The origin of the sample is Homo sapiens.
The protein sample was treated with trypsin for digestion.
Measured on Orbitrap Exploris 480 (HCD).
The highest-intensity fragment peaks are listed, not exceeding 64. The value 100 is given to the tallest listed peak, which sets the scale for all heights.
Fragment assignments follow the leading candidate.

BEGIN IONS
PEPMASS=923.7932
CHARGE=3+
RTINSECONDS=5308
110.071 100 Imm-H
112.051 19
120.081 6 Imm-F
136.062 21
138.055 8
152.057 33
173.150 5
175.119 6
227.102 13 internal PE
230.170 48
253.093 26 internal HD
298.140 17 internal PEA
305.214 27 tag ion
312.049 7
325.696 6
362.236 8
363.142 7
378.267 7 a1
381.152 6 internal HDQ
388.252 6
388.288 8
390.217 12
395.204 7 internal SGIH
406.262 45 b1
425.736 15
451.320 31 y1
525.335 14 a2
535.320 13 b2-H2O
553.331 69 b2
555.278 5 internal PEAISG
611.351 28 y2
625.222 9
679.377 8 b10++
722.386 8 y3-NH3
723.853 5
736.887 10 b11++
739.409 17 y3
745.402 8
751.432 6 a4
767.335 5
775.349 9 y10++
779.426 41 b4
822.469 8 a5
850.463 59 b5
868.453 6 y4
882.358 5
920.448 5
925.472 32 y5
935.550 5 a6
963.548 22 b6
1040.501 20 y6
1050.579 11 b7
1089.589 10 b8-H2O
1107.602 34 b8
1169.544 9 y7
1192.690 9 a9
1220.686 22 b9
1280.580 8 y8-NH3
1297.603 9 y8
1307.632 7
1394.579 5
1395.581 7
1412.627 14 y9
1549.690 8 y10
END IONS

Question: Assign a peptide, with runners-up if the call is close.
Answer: [TMTpro]-TFPEAISGIHDQEDGEQC[Carbamidomethyl]K[TMTpro] [near certain]

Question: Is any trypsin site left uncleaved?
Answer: No missed cleavages.

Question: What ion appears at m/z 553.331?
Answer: Identity of m/z 553.331: b2 - the first 2 residues (TF), charge 1+.

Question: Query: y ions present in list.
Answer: y1, y2, y3, y4, y5, y6, y7, y8, y9 and y10.

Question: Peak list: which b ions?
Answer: b1, b2, b4, b5, b6, b7, b8, b9, b10 and b11.